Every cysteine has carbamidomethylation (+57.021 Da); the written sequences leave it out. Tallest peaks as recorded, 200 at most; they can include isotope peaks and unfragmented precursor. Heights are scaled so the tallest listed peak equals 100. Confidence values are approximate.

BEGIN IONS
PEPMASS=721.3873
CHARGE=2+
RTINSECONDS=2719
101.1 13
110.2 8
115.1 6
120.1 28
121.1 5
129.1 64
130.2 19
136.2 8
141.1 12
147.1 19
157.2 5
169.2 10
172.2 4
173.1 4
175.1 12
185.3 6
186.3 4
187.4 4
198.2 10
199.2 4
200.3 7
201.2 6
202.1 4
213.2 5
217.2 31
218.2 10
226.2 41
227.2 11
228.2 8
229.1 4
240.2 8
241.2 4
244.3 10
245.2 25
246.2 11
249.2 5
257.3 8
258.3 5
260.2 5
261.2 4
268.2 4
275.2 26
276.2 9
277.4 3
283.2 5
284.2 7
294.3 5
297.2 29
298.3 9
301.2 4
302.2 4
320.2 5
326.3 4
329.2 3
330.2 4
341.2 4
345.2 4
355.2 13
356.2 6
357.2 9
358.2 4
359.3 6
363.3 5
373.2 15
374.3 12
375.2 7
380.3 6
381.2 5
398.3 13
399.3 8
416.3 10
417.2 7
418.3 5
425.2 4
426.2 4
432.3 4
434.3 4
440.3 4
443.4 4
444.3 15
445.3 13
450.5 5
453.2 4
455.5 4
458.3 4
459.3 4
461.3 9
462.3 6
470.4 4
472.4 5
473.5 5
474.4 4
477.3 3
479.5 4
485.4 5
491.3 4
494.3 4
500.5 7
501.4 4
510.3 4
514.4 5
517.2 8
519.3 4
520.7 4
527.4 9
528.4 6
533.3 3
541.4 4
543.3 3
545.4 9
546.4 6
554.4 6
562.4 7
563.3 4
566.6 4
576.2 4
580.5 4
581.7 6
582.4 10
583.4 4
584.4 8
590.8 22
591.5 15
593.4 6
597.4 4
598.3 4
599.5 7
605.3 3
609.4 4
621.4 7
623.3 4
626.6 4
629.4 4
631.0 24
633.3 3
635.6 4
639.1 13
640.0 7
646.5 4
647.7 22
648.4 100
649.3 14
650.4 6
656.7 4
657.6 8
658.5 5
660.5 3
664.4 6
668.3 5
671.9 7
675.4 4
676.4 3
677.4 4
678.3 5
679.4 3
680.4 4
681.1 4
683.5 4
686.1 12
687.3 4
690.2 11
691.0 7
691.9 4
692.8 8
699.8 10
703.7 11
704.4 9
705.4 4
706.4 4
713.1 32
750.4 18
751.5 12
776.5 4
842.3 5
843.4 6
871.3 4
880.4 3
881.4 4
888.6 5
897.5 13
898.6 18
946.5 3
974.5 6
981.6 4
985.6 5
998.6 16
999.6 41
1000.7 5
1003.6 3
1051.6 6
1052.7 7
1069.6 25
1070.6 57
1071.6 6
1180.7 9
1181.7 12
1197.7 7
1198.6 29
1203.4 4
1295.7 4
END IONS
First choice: FPQATFTSTSVKK
Reliability: 99%
Alternative assignments: -
PTMs: none | Chemical formula: C66H104N16O20 | Theoretical neutral mass: 1440.7613 Da | Error: -0.9 ppm | Matched intensity: 19% | Bonds covered: 9 of 12 | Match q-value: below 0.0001 | Precursor neutral mass: 1440.760 Da | Order not shown by the fragments: F1-P2, T7-S8, S10-V11
Assigned peaks: y1 at 147.1 | y2 at 275.2 | y4 at 461.3 | y5 at 562.4 | y7 at 750.4 | y8 at 897.5 | y9 at 998.6 | y10 at 1069.6 | y11 at 1197.7 | b2 at 245.2 | b3 at 373.2 | b12 at 1295.7 | y1-H2O at 129.1 | y2-H2O at 257.3 | y4-H2O at 443.4 | b3-H2O at 355.2 | b4-H2O at 426.2 | a2 at 217.2 | a3 at 345.2 | a4 at 416.3 | a5 at 517.2 | y4-NH3 or b4 at 444.3

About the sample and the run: Proteolysis: trypsin. Which instrument? Orbitrap Fusion Lumos. Expect fragment mass errors of up to 0.5 m/z.